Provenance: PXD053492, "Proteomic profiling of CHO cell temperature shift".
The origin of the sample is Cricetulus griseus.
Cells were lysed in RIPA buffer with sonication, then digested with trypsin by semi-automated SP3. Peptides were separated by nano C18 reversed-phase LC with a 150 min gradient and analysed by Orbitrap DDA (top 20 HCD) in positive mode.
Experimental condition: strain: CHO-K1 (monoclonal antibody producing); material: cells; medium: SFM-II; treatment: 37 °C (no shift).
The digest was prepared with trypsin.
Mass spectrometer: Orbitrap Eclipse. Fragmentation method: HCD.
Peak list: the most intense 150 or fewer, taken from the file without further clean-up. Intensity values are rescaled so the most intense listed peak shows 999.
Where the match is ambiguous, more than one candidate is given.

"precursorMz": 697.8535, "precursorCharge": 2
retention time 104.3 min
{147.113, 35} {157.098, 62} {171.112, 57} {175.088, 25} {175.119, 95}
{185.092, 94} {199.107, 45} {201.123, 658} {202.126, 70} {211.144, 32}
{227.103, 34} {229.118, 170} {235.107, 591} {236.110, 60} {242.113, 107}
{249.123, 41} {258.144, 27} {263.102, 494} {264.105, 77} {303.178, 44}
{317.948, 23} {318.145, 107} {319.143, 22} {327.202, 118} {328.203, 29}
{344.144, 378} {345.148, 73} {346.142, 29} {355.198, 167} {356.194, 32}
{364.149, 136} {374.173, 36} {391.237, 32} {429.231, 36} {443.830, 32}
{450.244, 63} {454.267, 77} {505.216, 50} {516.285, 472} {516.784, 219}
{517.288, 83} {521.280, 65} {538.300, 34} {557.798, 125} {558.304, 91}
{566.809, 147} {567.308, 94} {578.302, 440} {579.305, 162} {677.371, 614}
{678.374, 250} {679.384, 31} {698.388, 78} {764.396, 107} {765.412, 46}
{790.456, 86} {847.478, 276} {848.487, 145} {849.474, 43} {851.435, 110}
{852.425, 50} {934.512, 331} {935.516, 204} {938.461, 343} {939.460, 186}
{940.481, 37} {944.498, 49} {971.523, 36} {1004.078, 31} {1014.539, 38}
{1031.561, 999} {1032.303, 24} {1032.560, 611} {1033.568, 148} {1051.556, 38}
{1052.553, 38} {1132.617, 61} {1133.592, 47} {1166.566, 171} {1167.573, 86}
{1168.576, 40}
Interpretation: DFTPSGIVGAFQR, 0.99
PTMs: none | Precursor mass error: -4.7 ppm | Measured neutral mass: 1393.692 Da
What each peak is: y10 at 1031.561 | y6 at 677.371 | y10 isotope at 1032.560 | a2 at 235.107 | b2 at 263.102 | y10++ at 516.285 | y5 at 578.302 | y9 at 934.512 | y8 at 847.478 | y6 isotope at 678.374 | y10++ isotope at 516.784 | y9 isotope at 935.516 | int(PSGI) at 355.198 | y5 isotope at 579.305 | y10 2nd isotope at 1033.568 | y11++ at 566.809 | y8 isotope at 848.487 | b3 at 364.149 | y11-H2O++ at 557.798 | int(GIVG) at 327.202 | int(PSG) at 242.113 | y1 at 175.119 | y11++ isotope at 567.308 | int(PS) at 185.092 | y11-H2O++ isotope at 558.304 | y7 at 790.456 | y10++ 2nd isotope at 517.288 | b2 isotope at 264.105 | int(PSGIV) at 454.267 | y4 at 521.280 | y3 at 450.244 | int(VG) at 157.098 | y11 at 1132.617 | a2 isotope at 236.110 | int(GI) at 171.112 | int(TP) at 199.107 | y2 at 303.178 | int(FT) at 249.123 | y10-NH3 at 1014.539 | y6 2nd isotope at 679.384 | b3-H2O at 346.142 | int(GIVG) isotope at 328.203 | int(SGI) at 258.144